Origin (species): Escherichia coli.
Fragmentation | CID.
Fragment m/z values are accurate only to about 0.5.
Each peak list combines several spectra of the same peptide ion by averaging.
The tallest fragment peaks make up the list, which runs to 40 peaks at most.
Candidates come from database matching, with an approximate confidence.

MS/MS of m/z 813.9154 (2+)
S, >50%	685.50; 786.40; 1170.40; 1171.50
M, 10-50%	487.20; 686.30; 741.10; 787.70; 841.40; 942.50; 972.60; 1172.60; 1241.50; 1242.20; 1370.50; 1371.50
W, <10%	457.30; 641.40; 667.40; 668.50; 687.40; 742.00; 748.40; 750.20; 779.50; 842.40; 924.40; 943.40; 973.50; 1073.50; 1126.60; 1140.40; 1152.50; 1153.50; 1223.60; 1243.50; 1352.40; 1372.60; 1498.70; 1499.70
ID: KQEAPTWTPTPNTR
Confidence in the match: 99%
Not ruled out: none
PTMs: none
Calculated monoisotopic mass: 1625.8162 Da
Explained intensity: 79%
Cleavages seen: 9 of 13
Protein match: Probable L,D-transpeptidase ErfK/SrfK (erfK, P39176)
Organism: Escherichia coli
Peak labels: 1170.40 y10, 685.50 y6, 1171.50 y10 isotope, 786.40 y7, 1370.50 y12, 1241.50 y11, 1371.50 y12 isotope, 972.60 y8, 741.10 y13-H2O++, 487.20 y4, 942.50 b8, 841.40 b7, 457.30 b4, 973.50 y8 isotope, 943.40 b8 isotope, 1073.50 y9, 667.40 y6-H2O, 924.40 b8-H2O, 842.40 b7 isotope, 1498.70 y13, 1499.70 y13 isotope, 1153.50 y10-NH3, 1152.50 y10-H2O, 1140.40 b10, 1223.60 y11-H2O